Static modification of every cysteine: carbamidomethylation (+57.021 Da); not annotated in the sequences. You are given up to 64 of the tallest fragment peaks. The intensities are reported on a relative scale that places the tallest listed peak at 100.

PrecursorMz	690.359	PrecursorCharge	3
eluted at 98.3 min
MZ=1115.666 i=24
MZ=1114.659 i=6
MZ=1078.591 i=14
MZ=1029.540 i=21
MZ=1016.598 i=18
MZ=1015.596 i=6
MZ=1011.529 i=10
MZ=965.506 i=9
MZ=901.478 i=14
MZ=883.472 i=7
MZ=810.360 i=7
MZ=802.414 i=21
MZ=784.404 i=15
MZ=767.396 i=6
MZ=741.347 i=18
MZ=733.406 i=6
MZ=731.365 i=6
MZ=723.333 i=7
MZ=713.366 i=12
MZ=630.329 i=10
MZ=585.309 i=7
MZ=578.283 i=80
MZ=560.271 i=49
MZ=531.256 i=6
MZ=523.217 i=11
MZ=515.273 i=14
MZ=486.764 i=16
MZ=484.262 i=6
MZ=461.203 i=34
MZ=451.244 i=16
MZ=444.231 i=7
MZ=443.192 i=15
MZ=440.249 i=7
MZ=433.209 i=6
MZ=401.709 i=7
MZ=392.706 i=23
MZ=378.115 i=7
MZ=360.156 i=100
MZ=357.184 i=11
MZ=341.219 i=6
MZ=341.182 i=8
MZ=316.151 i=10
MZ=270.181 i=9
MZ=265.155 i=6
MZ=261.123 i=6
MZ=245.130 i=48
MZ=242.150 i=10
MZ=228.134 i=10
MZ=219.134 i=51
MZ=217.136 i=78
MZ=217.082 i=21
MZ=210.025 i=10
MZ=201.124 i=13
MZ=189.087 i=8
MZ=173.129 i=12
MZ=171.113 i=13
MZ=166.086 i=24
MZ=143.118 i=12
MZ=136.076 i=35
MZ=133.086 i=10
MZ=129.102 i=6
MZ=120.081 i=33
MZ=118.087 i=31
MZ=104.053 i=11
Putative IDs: {"MIAQSVTAVAGLVSYPFDTV": 0.99}
Bonds covered: 12 of 19
Protein match: ADP/ATP translocase 1 (SLC25A4, P12235)
Position in protein: 215-234
Species: Homo sapiens
Order not shown by the fragments: M1-I2, T7-A8, A10-G11, L12-S14, P16-D18
Peak identities: y(1) 118.087; y(2) 219.134; y(5) 578.283; y(6) 741.347; y(17)+++ 585.309; b(2) 245.130; b(4) 444.231; b(5) 531.256; b(6) 630.329; b(8) 802.414; b(9) 901.478; b(11) 1029.540; y(2)-H2O 201.124; y(3)-H2O 316.151; y(5)-H2O 560.271; y(6)-H2O 723.333; y(7)-H2O 810.360; b(7)-H2O 713.366; b(8)-H2O 784.404; b(9)-H2O 883.472; b(11)-H2O 1011.529; a(2) 217.136; internal AV-CO 143.118; internal AV 171.113; internal DT-CO 189.087; internal DT 217.082; internal VAG 228.134; internal AVA 242.150; internal YP 261.123; internal GLV 270.181; internal VAGL 341.219; internal PFD 360.156; internal PFDT 461.203; internal YPFD 523.217; immonium M 104.053; immonium F 120.081; immonium Y 136.076

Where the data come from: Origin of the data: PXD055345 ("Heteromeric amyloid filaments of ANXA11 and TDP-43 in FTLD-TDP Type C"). The sample is from Homo sapiens. The sample: material: prefrontal cortex, sarkosyl-insoluble filament extract; clinical group: FTLD-TDP type C; extract: sarkosyl-insoluble, chymotrypsin digest; fraction: 3. Proteolytic enzyme: chymotrypsin. Fragmentation by HCD; spectra measured on Q Exactive Plus.